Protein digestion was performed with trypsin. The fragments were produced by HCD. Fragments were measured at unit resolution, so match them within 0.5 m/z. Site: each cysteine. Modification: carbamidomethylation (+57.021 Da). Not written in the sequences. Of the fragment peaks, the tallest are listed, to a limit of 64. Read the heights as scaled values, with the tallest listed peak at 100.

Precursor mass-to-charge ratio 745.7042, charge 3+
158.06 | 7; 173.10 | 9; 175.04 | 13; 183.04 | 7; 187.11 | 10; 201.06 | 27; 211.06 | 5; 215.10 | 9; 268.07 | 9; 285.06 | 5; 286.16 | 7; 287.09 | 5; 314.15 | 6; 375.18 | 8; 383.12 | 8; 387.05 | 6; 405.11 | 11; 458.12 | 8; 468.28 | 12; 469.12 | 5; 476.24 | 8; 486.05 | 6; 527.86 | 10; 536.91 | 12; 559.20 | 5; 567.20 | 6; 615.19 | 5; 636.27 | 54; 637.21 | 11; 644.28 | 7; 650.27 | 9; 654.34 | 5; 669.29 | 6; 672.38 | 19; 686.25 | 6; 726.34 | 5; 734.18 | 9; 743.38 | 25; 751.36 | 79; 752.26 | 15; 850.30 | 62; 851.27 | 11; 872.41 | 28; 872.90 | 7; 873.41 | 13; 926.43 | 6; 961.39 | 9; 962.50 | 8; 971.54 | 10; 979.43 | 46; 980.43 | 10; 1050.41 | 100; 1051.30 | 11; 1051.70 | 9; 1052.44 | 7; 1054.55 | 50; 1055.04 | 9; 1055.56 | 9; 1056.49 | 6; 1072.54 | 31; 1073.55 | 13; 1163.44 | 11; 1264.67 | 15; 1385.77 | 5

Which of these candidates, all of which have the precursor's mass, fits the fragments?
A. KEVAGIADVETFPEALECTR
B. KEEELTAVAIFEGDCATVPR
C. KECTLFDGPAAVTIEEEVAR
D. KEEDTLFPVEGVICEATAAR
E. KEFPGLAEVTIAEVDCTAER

KEFPGLAEVTIAEVDCTAER, choice E. b and y ions that find a matching peak: 7 for A, 5 for B, 5 for C, 3 for D and 20 for E.

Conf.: confident, 99%
Marked peaks: 158.06: y1-NH3; 175.04: y1; 286.16: y2-H2O; 375.18: y3; 405.11: b3; 458.12: y4-H2O; 476.24: y4; 527.86: b10-H2O^2; 536.91: b10^2; 559.20: b5; 636.27: y5; 637.21: y5 isotope; 654.34: b6-H2O; 672.38: b6; 726.34: b7-NH3; 743.38: b7; 751.36: y6; 752.26: y6 isotope; 850.30: y7; 851.27: y7 isotope; 872.41: b8; 961.39: y8-H2O; 971.54: b9; 979.43: y8; 980.43: y8 isotope; 1050.41: y9; 1051.30: y9 isotope; 1072.54: b10; 1073.55: b10 isotope; 1163.44: y10; 1264.67: y11; 1385.77: b13